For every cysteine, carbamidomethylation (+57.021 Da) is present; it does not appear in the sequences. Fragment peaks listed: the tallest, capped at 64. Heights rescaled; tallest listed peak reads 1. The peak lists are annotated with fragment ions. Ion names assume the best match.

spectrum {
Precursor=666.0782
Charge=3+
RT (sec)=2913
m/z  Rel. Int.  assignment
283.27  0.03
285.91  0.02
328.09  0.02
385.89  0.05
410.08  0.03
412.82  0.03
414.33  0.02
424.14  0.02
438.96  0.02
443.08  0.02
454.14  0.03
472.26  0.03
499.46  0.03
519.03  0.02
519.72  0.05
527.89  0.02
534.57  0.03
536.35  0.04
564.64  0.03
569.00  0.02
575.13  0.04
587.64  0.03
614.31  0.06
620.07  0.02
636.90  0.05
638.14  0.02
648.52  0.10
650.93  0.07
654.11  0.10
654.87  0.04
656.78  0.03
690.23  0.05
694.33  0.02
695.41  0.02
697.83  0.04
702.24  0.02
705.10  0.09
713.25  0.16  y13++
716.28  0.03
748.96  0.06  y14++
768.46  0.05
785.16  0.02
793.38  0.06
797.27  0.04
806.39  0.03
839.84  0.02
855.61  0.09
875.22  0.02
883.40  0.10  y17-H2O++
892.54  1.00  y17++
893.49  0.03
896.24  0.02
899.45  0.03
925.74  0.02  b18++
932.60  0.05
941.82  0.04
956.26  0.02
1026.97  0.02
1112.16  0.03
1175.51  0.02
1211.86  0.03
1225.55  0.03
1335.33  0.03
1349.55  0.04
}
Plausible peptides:
1) IVSSIASLIGETPIIKLNK (confidence 90%)
Monoisotopic mass: 1995.1980 Da
Precursor error: +7.4 ppm
Explained intensity: 39%
Backbone bonds with an ion: 4 of 18
From protein: Cysteine synthase (C8U37_10336, A0A2T5IP97)
Protein positions: 4-22

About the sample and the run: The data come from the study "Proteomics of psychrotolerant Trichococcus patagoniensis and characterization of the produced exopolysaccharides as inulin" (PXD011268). Derived from Trichococcus patagoniensis. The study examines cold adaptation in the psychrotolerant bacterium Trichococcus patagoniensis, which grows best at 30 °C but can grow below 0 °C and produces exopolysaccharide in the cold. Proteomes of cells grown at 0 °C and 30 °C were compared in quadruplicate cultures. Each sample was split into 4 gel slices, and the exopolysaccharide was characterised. Recorded for this sample: strain: DSM 18806T; material: cells; treatment: growth at 0 °C; extract: French press lysate, in-gel tryptic digest; fraction: gel slice d. Protein digestion was performed with trypsin. MS/MS on LTQ Orbitrap, fragmentation by CID. Fragments were measured at unit resolution, so match them within 0.5 m/z.